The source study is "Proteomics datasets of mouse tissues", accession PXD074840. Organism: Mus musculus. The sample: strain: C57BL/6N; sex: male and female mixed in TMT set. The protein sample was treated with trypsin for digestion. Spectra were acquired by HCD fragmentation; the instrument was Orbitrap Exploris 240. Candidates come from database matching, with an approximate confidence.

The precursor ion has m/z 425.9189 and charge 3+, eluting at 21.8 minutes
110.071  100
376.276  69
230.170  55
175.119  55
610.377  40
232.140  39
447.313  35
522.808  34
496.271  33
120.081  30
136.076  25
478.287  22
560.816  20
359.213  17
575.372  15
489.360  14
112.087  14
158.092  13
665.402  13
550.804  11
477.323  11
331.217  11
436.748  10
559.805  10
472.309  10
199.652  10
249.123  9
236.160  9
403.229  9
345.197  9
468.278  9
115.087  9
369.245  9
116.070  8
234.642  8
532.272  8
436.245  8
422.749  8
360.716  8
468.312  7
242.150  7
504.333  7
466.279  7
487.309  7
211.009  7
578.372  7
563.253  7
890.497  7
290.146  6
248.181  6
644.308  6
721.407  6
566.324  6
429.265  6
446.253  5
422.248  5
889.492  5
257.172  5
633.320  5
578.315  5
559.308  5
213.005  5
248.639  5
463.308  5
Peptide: [TMT6plex]-DLNK[TMT6plex]DGR
Match confidence: 80%
Alternatives: something unlisted - 20%
Assignments:
110.071  100 ?
376.276  69 ?
230.170  55 whole tag
175.119  55 y1
610.377  40 ?
232.140  39 y2
447.313  35 ?
522.808  34 b5++
496.271  33 ?
120.081  30 ?
136.076  25 ?
478.287  22 ?
560.816  20 ?
359.213  17 ?
575.372  15 ?
489.360  14 ?
112.087  14 immonium R-NH3
158.092  13 y1-NH3
665.402  13 ?
550.804  11 ?
477.323  11 ?
331.217  11 ?
436.748  10 ?
559.805  10 ?
472.309  10 ?
199.652  10 ?
249.123  9 ?
236.160  9 ?
403.229  9 ?
345.197  9 b1
468.278  9 ?
115.087  9 ?
369.245  9 ?
116.070  8 ?
234.642  8 ?
532.272  8 ?
436.245  8 ?
422.749  8 ?
360.716  8 ?
468.312  7 ?
242.150  7 ?
504.333  7 ?
466.279  7 y6++
487.309  7 ?
211.009  7 ?
578.372  7 ?
563.253  7 ?
890.497  7 ?
290.146  6 ?
248.181  6 ?
644.308  6 ?
721.407  6 ?
566.324  6 ?
429.265  6 ?
446.253  5 ?
422.248  5 ?
889.492  5 ?
257.172  5 ?
633.320  5 ?
578.315  5 ?
559.308  5 ?
213.005  5 ?
248.639  5 ?
463.308  5 ?